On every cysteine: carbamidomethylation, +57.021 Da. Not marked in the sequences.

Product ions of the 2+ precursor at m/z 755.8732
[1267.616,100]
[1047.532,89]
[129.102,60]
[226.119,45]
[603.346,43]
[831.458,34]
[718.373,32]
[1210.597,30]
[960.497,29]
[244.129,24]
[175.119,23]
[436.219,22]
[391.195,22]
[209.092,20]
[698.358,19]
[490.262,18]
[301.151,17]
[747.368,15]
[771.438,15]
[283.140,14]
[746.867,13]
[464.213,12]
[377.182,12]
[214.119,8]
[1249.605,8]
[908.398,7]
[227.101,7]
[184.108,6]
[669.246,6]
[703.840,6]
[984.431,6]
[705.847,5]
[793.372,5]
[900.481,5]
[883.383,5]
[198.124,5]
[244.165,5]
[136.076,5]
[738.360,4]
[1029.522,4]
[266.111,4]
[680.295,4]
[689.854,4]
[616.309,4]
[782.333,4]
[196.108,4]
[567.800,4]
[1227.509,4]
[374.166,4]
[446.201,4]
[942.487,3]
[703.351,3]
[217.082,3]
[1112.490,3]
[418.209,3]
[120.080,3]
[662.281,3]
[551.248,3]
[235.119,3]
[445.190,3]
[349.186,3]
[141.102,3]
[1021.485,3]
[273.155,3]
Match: DKGYSELDIVSER
How sure: 99%
Elemental formula: C64H103N17O25
Monoisotopic mass: 1509.7311 Da
Error: +0.5 ppm
Share of listed intensity explained: 76%
Order taken from the database: S11-E12
Assignments: immonium Y (136.076), y1 (175.119), int SE (217.082), b2-H2O (226.119), b2-NH3 (227.101), b2 (244.129), a3 (273.155), b3-H2O (283.140), b3 (301.151), int KGY (349.186), y3-NH3 (374.166), y3 (391.195), a4 (436.219), int SELD (445.190), b4-H2O (446.201), b4 (464.213), y4 (490.262), b5 (551.248), y5 (603.346), b6-H2O (662.281), b6 (680.295), y12^2 (698.358), y6 (718.373), prec-H2O^2 (746.867), prec-H2O^2 isotope (747.368), b7 (793.372), y7 (831.458), b8 (908.398), y8-H2O (942.487), y8 (960.497), b9 (1021.485), y9-H2O (1029.522), y9 (1047.532), y10 (1210.597), y11-H2O (1249.605), y11 (1267.616)

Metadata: Conditions of this sample: run type: standard. Fragmentation was carried out by HCD. Material: synthetic peptides.